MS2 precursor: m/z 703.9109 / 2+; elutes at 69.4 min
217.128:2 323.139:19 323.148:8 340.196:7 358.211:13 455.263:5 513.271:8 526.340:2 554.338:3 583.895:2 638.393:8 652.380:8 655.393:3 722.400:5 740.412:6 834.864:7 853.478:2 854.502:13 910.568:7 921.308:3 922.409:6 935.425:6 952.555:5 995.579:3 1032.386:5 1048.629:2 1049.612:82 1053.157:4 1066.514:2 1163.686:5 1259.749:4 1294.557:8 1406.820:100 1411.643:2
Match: FPIPVITGIGHQK - 99%
Share of listed intensity explained: 67%
Order taken from the database: P2-I3, T7-G10, H11-K13
Interpreted peaks:
int(GHQ): 323.148
b(3)-H2O: 340.196
b(3): 358.211
b(4): 455.263
a(5): 526.340
b(5): 554.338
y(7)-H2O: 722.400
y(7): 740.412
y(8): 853.478
y(9): 952.555
b(10): 995.579
y(10): 1049.612
y(12): 1259.749
prec: 1406.820

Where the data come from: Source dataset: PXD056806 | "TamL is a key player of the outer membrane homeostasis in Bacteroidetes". Species of origin: Flavobacterium johnsoniae. Protein cleavage by trypsin. The instrument in this experiment was timsTOF Pro.